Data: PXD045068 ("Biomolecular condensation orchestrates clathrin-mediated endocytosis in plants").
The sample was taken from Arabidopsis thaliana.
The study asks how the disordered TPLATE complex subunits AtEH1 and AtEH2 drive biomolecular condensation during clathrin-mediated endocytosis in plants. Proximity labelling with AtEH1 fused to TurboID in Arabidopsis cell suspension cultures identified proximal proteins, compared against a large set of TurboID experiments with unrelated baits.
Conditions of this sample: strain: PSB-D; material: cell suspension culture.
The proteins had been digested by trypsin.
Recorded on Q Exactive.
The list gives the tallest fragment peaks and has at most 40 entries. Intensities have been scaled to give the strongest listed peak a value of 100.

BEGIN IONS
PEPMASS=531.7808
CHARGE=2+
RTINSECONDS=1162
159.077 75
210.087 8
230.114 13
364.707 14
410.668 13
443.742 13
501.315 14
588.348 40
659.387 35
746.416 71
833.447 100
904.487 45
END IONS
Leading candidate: SAASSASVQVR
Assignment confidence: very strong, 99%
Competing matches: n/a
Modified residues: none
Chemical formula: C42H75N15O17
Error: +0.5 ppm
Neutral mass: 1061.547 Da
Termini: one end was not made by the enzyme
Stretches of unproven order: S1-A2, V8-R11
Fragment matches: 501.32 y4, 588.35 y5, 659.39 y6, 746.42 y7, 833.45 y8, 904.49 y9, 159.08 b2, 230.11 b3, 364.71 y7-H2O++, 443.74 y9-H2O++